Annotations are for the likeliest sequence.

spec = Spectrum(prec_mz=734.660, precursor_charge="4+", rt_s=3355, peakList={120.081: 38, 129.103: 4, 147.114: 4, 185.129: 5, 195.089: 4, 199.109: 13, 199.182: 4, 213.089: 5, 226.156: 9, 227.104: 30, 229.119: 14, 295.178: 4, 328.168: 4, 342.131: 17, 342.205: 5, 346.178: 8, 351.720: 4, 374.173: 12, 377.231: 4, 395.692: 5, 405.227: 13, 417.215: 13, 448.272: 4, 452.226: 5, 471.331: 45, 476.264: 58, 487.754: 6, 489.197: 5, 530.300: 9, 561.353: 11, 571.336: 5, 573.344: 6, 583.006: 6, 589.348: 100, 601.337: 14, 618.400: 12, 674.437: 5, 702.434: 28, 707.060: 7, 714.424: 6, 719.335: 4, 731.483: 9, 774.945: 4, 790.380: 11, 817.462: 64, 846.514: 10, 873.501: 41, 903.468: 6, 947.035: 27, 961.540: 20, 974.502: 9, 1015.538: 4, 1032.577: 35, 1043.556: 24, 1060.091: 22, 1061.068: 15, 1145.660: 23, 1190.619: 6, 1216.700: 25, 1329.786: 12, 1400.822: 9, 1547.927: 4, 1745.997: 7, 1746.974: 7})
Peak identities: y1 +K (147.114) | y4 +PKV (471.331) | y5 +F (618.400) | y6 +L (731.483) | y7 +D (846.514) | y8 +D (961.540) | y9 +A (1032.577) | y10 +L (1145.660) | y11 +A (1216.700) | y12 +L (1329.786) | y13 +A (1400.822) | y16 +PTF (1745.997) | y16^2+ (873.501) | y17^2+ +F (947.035) | y19^2+ +PE (1060.091) | y19^3+ (707.060) | b2 +HG (195.089) | b4 +PI (405.227) | b5 +A (476.264) | b6 +L (589.348) | b6^2+ (295.178) | b7 +I (702.434) | b7^2+ (351.720) | b8 +D (817.462) | b10 +PE (1043.556) | b11 +F (1190.619) | y1-H2O (129.103) | b6-H2O (571.336) | a4 (377.231) | a5 (448.272) | a6 (561.353) | a7 (674.437) | int IA (185.129) | int PT (199.109) | int DP (213.089) | int PK (226.156) | int PE (227.104) | int ID (229.119) | int FPT-H2O (328.168) | int DPE (342.131) | int LID (342.205) | int FPT (346.178) | int PEF (374.173) | int PTFA (417.215) | int DPEF (489.197) | int PTFAL (530.300) | int PTFALA (601.337) | F immonium (120.081)
First choice: HGPIALIDPEFPTFALALADDLFPKVK [firm]
PTMs: none | Molecular formula: C141H215N31O37 | Calculated mass: 2934.5895 Da | Bonds covered: 19 of 26 | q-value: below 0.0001

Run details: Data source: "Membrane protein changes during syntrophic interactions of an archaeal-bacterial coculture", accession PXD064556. Species listed for the study: Nitratidesulfovibrio vulgaris str. Hildenborough and Methanococcus maripaludis S2. The peptides come from proteins digested with trypsin. Spectra were recorded on Orbitrap Exploris 480 using HCD fragmentation.